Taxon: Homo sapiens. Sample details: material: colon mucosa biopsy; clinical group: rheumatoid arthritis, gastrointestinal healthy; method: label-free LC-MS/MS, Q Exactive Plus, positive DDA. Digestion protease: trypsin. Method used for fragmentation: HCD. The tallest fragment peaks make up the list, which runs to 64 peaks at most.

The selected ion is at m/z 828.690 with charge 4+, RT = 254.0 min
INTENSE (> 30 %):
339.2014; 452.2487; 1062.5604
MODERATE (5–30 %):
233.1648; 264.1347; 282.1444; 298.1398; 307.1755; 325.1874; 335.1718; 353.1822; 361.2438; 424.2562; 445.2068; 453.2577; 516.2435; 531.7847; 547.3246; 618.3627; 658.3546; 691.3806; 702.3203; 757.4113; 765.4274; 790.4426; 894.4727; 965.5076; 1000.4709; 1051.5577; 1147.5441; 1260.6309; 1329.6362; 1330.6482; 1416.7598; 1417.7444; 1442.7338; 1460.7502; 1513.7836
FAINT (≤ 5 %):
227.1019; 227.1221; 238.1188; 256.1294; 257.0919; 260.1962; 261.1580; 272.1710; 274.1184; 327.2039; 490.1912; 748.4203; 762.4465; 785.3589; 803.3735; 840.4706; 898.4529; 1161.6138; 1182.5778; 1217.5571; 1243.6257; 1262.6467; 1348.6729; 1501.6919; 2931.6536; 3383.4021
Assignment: WSTDPDKGLFISLPQLPPSAVPAEFAWTIK
Chance of being right: 0.99
Also possible: none
Modifications: none | Elemental formula: C158H235N35O43 | Calculated monoisotopic mass: 3310.7278 Da | Share of listed intensity explained: 72% | Source protein: Tissue alpha-L-fucosidase (FUCA1, P04066) | Position in protein: 432-461 | Protein's organism: Homo sapiens | Measured neutral mass: 3310.731 Da | Stretches of unproven order: W1-S2, T3-D4, P5-L9, S12-L13, P14-L16, P18-V21, I29-K30
What each peak is: internal LF-CO at 233.16, internal PSA-H2O at 238.12, internal PSA at 256.13, y2 at 260.20, internal LF at 261.16, internal PPS-H2O at 264.13, b2 at 274.12, internal PPS at 282.14, internal PAE at 298.14, internal LPQ at 339.20, internal PPSA at 353.18, y3 at 361.24, internal PAEF at 445.21, internal PPSAV at 452.25, b4 at 490.19, internal PAEFA at 516.24, y9²⁺ at 531.78, y4 at 547.32, y5 at 618.36, internal PDKGLF at 658.35, internal PAEFAW at 702.32, y14²⁺ at 757.41, y6 at 765.43, y7 at 894.47, y8 at 965.51, b9 at 1000.47, y9 at 1062.56, b10 at 1147.54, b11 at 1260.63, b12-H2O at 1329.64, b12-NH3 at 1330.65, y13 at 1416.76, b13-H2O at 1442.73, b13 at 1460.75